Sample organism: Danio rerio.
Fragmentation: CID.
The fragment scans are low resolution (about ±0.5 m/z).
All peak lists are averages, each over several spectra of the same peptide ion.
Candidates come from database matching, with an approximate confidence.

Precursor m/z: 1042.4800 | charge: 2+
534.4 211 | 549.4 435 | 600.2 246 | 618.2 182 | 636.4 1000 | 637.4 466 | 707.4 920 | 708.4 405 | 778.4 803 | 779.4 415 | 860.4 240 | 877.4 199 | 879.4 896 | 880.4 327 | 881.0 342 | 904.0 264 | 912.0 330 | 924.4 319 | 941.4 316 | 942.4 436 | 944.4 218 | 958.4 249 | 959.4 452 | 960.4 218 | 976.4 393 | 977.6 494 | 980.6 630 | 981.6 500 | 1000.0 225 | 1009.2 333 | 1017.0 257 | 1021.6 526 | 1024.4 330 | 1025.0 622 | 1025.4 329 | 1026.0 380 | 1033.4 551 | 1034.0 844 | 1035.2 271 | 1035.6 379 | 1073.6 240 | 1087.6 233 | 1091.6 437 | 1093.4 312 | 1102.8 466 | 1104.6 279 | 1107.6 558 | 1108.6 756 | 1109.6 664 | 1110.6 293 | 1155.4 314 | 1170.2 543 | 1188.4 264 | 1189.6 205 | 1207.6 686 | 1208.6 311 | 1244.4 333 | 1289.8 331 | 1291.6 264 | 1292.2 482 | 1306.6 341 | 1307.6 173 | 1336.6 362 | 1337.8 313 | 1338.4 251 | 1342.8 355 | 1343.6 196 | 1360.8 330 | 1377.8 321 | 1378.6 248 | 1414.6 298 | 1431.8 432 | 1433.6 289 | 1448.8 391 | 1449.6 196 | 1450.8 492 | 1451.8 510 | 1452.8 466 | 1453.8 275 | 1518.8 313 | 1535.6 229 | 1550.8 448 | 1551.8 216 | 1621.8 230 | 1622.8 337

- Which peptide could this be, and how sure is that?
  NFNSAVDEVQTTAASSEASR
Confidence: high
Not ruled out: n/a

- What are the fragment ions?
  y6+ at 636.4; y7+ at 707.4; y9+ at 879.4; y8+ at 778.4; y11+ at 1108.6; y12+ at 1207.6; y11+ isotope at 1109.6; y10+ at 980.6; precursor-H2O++ at 1033.4; y14+ at 1451.8; y10+ isotope at 981.6; y6+ isotope at 637.4; y14+ isotope at 1452.8; y15+ at 1550.8; y5+ at 549.4; y8+ isotope at 779.4; y7+ isotope at 708.4; b9+ at 976.4; b14+ at 1448.8; y13+ at 1336.6; b12+ at 1306.6; b16+ at 1622.8; y18++ at 912.0; y9+ isotope at 880.4; y12+ isotope at 1208.6; b10+ at 1104.6; b9-H2O+ at 958.4; b8-NH3+ at 860.4; b10-NH3+ at 1087.6; y16+ at 1621.8; y15+ isotope at 1551.8; b5+ at 534.4; b8+ at 877.4; b12+ isotope at 1307.6

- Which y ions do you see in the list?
  y5, y6, y7, y8, y9, y10, y11, y12, y13, y14, y15, y16 and y18.

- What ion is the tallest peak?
  m/z 636.4 is assigned as y6+, that is, the last 6 residues (SSEASR), charge 1+.